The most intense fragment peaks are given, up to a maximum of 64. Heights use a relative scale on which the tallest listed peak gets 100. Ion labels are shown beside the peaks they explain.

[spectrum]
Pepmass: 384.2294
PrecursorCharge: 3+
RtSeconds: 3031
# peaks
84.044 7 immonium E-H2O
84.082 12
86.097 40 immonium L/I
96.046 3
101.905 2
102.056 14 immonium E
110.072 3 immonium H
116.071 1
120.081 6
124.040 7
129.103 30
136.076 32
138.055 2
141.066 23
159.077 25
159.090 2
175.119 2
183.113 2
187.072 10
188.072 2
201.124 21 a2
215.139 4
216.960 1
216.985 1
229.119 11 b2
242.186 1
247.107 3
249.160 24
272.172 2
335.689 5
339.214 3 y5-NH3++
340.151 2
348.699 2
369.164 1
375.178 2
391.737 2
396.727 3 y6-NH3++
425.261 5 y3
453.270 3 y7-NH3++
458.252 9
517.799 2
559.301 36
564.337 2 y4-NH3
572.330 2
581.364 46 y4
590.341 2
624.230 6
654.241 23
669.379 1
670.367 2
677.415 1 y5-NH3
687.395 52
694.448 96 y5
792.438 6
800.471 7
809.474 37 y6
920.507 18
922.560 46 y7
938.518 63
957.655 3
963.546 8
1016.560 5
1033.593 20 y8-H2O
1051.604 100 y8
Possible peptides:
#1 VEIDLRHRI (confidence 99%)
PTMs: none
Monoisotopic mass: 1149.6618 Da
Mass error: +3.9 ppm
Bond coverage: 6 of 8
Protein match: F-box only protein 31 (FBXO31, Q5XUX0)
Protein positions: 344-352
Protein's organism: Homo sapiens
Residues whose order the peaks leave open: H7-I9

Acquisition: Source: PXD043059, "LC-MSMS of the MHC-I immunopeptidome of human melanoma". Organism: Homo sapiens. Conditions of this sample: extract: MHC class I immunoprecipitated peptides. These peptides were analyzed without prior protease digestion. Recorded on orbitrap.